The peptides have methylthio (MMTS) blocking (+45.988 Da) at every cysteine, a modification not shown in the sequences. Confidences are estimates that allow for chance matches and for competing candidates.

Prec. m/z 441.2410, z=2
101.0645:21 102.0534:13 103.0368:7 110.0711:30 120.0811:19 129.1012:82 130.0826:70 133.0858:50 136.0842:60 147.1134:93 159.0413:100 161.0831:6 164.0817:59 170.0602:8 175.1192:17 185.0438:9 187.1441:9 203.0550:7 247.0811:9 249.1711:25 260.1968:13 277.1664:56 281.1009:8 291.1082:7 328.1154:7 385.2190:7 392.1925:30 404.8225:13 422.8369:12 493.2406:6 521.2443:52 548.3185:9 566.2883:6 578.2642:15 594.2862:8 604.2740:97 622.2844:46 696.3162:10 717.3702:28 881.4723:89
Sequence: (+26.02)-HIDETLK [strong, 85%]; or another sequence or form [very weak, 15%]
PTMs: an acetaldehyde adduct on the N-terminus | Calculated monoisotopic mass: 880.4654 Da | Error: +2.3 ppm | Explained intensity: 57% | Bond coverage: 6 of 6 | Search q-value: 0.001 | Neutral mass: 880.467 Da | Residues the ladder does not order: none
Identified fragments:
- 110.0711: immonium H
- 129.1012: y1-H2O
- 147.1134: y1
- 164.0817: b1
- 249.1711: a2
- 260.1968: y2
- 277.1664: b2
- 392.1925: b3
- 493.2406: a4
- 521.2443: b4
- 594.2862: a5
- 604.2740: b5-H2O
- 622.2844: b5
- 881.4723: precursor

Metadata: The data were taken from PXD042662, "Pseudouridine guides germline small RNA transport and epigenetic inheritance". Material from Arabidopsis thaliana was analysed. Recorded for this sample: extract: anti-GFP immunoprecipitation. The sample was digested using trypsin. Acquired on Orbitrap Exploris 480.